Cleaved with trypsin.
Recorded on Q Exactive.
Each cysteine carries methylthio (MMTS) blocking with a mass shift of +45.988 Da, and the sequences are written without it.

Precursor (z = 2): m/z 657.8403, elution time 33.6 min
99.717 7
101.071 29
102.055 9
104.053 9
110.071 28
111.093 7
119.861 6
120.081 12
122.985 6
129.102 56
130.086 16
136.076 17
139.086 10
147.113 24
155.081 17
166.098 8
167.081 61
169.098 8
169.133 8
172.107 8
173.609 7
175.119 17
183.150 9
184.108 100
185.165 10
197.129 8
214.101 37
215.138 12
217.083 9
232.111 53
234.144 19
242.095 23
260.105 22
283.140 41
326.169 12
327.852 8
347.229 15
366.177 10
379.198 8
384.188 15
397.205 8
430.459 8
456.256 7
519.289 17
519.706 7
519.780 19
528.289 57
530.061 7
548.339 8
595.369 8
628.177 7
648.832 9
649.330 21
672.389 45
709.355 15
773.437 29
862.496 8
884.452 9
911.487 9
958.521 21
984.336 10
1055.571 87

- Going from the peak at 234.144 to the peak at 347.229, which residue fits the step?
  With a residue mass of 113.084, leucine or isoleucine (L/I) matches the gap of 113.085.

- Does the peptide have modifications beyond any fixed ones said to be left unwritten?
  No.

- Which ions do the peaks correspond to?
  [(1055.57, "y10"), (528.29, "y10++"), (129.10, "y1-H2O"), (232.11, "a2"), (672.39, "y6"), (283.14, "internal-PGQ"), (773.44, "y7"), (101.07, "a1"), (147.11, "y1"), (242.10, "b2-H2O"), (260.11, "b2"), (958.52, "y9"), (649.33, "precursor-NH3++"), (519.78, "y10-NH3++"), (234.14, "y2"), (519.29, "y10-H2O++"), (155.08, "internal-PG"), (130.09, "y1-NH3"), (347.23, "y3"), (384.19, "internal-PGQT"), (326.17, "internal-PID"), (104.05, "imm M"), (648.83, "precursor-H2O++")]

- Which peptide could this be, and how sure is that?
  QMPGQTPIDLSK (near certain)